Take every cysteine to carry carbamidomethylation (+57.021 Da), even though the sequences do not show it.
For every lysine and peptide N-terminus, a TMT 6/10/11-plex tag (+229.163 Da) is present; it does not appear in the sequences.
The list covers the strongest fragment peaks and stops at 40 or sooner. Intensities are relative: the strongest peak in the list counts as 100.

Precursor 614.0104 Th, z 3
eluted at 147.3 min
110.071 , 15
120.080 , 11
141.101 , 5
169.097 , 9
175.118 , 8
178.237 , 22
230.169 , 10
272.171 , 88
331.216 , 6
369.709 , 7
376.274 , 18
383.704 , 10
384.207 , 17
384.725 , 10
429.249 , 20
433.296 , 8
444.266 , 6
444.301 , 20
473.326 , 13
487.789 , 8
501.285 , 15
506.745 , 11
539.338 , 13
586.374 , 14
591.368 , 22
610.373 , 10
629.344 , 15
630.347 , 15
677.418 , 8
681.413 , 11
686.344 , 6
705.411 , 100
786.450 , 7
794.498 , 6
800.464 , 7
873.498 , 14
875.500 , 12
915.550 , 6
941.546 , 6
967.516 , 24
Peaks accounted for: immonium F = 120.080, int. PA-CO = 141.101, int. PA = 169.097, y1 = 175.118, cleaved tag = 230.169, y2 = 272.171, b1 = 331.216, b2 = 444.301, b3 = 591.368, a4 = 677.418, y6 = 686.344, b4 = 705.411, b6 = 873.498, y9 = 967.516
Rank 1: TLFNPAPAIADLDPR, probability 0.99
Mods: only the fixed ones; Calculated monoisotopic mass: 1839.0093 Da; Mass error: +0.0 ppm; Explained intensity: 53%; Protein match: Ribokinase (RBKS, A0ABI7X180); Position in protein: 352-366
Looks chimeric with: STVVSTAVALAAYK/3 at m/z 613.70, with y1 = 376.274, y2 = 539.338, y3 = 610.373, y4 = 681.413, y5 = 794.498, b7 = 875.500

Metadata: The sample comes from Felis catus. The peptides result from digestion with trypsin. Acquired on Orbitrap Fusion Lumos.